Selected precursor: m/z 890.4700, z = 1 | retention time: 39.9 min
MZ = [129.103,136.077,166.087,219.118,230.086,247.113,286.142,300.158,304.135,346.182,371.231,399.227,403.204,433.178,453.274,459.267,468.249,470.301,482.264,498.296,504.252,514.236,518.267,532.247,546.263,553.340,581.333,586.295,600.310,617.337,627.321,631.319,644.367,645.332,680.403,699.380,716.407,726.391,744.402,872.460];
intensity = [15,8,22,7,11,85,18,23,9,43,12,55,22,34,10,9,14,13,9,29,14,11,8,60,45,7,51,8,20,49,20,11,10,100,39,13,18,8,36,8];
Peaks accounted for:
645.332,b6
247.113,b2
532.247,b5
399.227,int(VGEL)
581.333,b6-CH4SO
617.337,a6
346.182,b3
680.403,b7-CH4SO
744.402,b7
433.178,int(M[+15.9949]VGE)
300.158,int(GEL)
403.204,b4
627.321,b6-H2O
286.142,int(VGE)
716.407,a7
504.252,a5
468.249,b5-CH4SO
514.236,b5-H2O
644.367,y7
304.135,int(M[+15.9949]VG)
726.391,b7-H2O
872.460,p-H2O
219.118,a2
Ranked matches: {"VM[+15.9949]VGELVGA": "high, 99%"}
PTMs: oxidation on M2 | Elemental formula: C38H67N9O13S | Precursor mass error: +5.4 ppm | Matched intensity: 75% | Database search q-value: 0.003 | Organism: Homo sapiens | Neutral mass: 889.463 Da | Residues the ladder does not order: V1-M2, G8-A9

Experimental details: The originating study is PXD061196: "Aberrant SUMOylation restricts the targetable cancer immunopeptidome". Sample origin: Homo sapiens. Experimental condition: strain: Karpas-1106P; material: cells (cell line); health: primary mediastinal large B-cell lymphoma; extract: HLA class-I bound peptides (W6/32 immunopurification). The analysis was done without digesting the sample with a protease. Recorded with HCD fragmentation (instrument: Q Exactive).